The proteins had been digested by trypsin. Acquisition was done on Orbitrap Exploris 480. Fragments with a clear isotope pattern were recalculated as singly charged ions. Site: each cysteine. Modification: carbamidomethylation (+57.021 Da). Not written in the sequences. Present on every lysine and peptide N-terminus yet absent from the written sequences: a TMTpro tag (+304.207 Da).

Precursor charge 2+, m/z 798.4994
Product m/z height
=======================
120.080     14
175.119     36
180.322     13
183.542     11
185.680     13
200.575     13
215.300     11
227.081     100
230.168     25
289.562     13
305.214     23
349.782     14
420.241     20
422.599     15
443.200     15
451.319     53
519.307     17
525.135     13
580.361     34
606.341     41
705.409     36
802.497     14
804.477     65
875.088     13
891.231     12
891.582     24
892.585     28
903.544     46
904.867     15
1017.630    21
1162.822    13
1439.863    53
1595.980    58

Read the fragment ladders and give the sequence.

Precursor m/z = 798.4994, charge = 2+, neutral mass = 1594.984 Da.

y series (read from the C-terminus; start 19.018, water plus a proton):
y1 451.319: +432.301 = K(+304.21)
y2 580.361: +129.042 = E
y 891.582: +311.221 = a gap (residues unknown)
End of the y ladder to MH+: 704.41 = a gap (residues unknown)

The b ladder begins at 1.007 (a proton) and is read from the N-terminus:
b1 420.241: +419.234 = D with the terminal +304.21
b2 519.307: +99.066 = V
b3 606.341: +87.034 = S
b4 705.409: +99.068 = V
b5 804.477: +99.068 = V
b6 903.544: +99.067 = V
Subtract the last b ion from the whole peptide (MH+, less water): 674.44 = a gap (residues unknown)

Across the two ladders, b 903.544 to the complement of y 580.361: 113.09 = L/I

The matched peptide is DVSVVVLEK, calculated mass 1594.979 Da. The mass differences alone cannot distinguish L from I.

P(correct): 0.99
Labelled peaks:
- tag ion, 305.214
- b1, 420.241
- y1, 451.319
- b2, 519.307
- y2, 580.361
- b3, 606.341
- b4, 705.409
- b5, 804.477
- y5, 891.582
- b6, 903.544
- prec, 1595.980